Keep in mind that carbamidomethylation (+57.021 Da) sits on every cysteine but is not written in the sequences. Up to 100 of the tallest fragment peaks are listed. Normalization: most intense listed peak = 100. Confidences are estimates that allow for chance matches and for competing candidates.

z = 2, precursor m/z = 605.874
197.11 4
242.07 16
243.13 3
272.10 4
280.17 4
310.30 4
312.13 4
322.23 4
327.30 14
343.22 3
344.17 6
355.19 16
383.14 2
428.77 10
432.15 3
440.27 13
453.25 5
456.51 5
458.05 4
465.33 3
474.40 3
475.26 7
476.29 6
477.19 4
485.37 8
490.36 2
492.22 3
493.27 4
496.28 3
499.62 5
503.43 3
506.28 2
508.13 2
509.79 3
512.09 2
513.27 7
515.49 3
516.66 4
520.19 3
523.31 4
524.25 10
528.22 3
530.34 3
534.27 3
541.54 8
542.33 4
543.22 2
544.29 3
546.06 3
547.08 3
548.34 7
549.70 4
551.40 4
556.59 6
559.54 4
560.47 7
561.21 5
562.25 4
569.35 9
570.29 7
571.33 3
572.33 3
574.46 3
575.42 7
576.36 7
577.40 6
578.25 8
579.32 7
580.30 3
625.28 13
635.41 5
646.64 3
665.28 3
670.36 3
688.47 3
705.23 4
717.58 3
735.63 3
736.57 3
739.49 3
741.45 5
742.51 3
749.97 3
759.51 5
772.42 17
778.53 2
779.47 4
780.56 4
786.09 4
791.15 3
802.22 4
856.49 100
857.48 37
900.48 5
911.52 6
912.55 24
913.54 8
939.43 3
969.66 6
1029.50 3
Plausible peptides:
1. GALLPALVELSK [secure, 99%]
Modifications: none
Formula: C56H99N13O16
Share of listed intensity explained: 37%
Cleavages seen: 5 of 11
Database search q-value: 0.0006
Source protein: Nucleoside diphosphate kinase (TCDM_06919, V5DBS4)
Taxon: Trypanosoma cruzi
Residues the ladder does not order: G1-L3, V8-K12
Ion assignments: 242.07 b3 | 327.30 a4 | 355.19 b4 | 428.77 y8(2+) | 485.37 y9(2+) | 523.31 b6 | 575.42 y5 | 670.36 y6-H2O | 688.47 y6 | 741.45 y7-H2O | 742.51 y7-H2O+i | 759.51 y7 | 856.49 y8 | 857.48 y8+i | 969.66 y9

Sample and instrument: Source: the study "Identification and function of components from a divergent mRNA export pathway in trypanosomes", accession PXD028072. The sample was obtained from Trypanosoma cruzi Dm28c. Experimental condition: strain: Dm28c; genotype: wild type. The protease here was trypsin. Acquired on LTQ Orbitrap XL ETD. Fragment m/z values are accurate only to about 0.5.